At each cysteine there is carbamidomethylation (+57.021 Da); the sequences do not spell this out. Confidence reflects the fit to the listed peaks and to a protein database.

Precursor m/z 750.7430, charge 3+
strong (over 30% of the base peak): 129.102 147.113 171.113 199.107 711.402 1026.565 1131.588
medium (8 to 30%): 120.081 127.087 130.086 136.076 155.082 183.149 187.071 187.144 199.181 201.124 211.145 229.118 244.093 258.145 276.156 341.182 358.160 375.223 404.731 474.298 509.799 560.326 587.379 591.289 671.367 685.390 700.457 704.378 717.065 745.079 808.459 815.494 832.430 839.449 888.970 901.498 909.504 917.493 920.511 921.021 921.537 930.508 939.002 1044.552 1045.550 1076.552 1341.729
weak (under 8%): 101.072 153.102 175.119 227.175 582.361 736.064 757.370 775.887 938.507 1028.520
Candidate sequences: {"TPPDKKLEPISNDDLLVVEK": "99%"}
Mods: none
Molecular formula: C100H168N24O34
Calculated mass: 2249.2155 Da
Precursor error: -3.7 ppm
Matched intensity: 72%
Source protein: Myoferlin (MYOF, Q9NZM1)
Position in protein: 548-567
Taxon: Homo sapiens
Order not shown by the fragments: P3-D4, K5-E8, P9-I10
Fragment ions: 129.10 [y1-H2O], 130.09 [y1-NH3], 147.11 [y1], 171.11 [a2], 183.15 [PI-CO internal], 199.11 [b2], 199.18 [LL-CO internal], 201.12 [IS internal], 211.15 [PI internal], 227.18 [LL internal], 229.12 [DL internal], 258.15 [y2-H2O], 276.16 [y2], 341.18 [PDK internal], 375.22 [y3], 474.30 [y4], 560.33 [b10++], 582.36 [PDKKL internal], 587.38 [y5], 671.37 [y12++], 700.46 [y6], 711.40 [PDKKLE internal], 717.07 [y19+++], 745.08 [parent-NH3+++], 775.89 [b14++], 815.49 [y7], 832.43 [b15++], 888.97 [b16++], 909.50 [b8], 920.51 [y16++], 921.02 [y16++ 13C], 930.51 [y8], 938.51 [b17++], 939.00 [b17++ 13C], 1026.57 [y18++], 1044.55 [y9], 1131.59 [y10], 1341.73 [y12]

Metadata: This sample is of Homo sapiens origin. Conditions of this sample: material: cell line; strain: PEO1. The digest was prepared with trypsin. Ion dissociation was performed by HCD.